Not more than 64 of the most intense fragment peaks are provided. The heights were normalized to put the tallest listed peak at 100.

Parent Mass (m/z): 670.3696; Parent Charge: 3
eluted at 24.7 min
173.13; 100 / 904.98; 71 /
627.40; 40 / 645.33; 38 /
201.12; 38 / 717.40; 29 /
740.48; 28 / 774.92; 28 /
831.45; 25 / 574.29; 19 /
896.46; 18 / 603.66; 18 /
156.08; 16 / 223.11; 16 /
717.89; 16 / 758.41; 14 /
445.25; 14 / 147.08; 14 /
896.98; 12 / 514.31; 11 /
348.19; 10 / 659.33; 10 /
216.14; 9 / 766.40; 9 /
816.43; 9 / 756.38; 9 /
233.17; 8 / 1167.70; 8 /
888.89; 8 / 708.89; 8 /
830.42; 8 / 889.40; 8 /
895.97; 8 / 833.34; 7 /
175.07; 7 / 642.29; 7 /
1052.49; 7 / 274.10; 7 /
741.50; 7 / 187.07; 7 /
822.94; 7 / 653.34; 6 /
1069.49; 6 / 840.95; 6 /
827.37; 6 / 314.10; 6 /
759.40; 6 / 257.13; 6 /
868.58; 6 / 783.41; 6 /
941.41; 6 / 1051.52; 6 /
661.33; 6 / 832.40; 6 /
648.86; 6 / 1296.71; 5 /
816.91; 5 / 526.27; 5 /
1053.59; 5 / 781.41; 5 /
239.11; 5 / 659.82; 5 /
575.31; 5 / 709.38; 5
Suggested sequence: TVFLDHENANKILNRPK
How sure: 99%
Mods: none | Molecular formula: C89H145N27O26 | Theoretical neutral mass: 2008.0854 Da | Precursor error: +0.8 ppm | Share of listed intensity explained: 52% | Residues the ladder does not order: T1-V2, N8-N10, N14-K17
Matched peaks: 173.13 [a2]; 201.12 [b2]; 348.19 [b3]; 514.31 [y4]; 627.40 [y5]; 648.86 [y11(2+)]; 708.89 [y12-NH3(2+)]; 717.40 [y12(2+)]; 740.48 [y6]; 766.40 [y13-NH3(2+)]; 774.92 [y13(2+)]; 822.94 [y14-NH3(2+)]; 831.45 [y14(2+)]; 868.58 [y7]; 895.97 [y15-H2O(2+)]; 896.46 [y15-NH3(2+)]; 904.98 [y15(2+)]; 1167.70 [y10]

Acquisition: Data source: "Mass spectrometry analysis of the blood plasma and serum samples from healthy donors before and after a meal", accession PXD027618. Taxonomy: Homo sapiens. Healthy donors gave serum before a meal and 3, 5, 7 and 9 h after a meal to follow how microbiota-derived (non-human) peptides in the bloodstream change over time after food intake. Serum peptidomes were searched against a combined human and human-microbiota protein database. The sample: material: blood serum; clinical group: healthy; extract: endogenous peptides (below 10 kDa ultrafiltrate, C18 desalted). The spectra come from peptides that were not subjected to protease digestion. Instrument for these spectra: Q Exactive HF.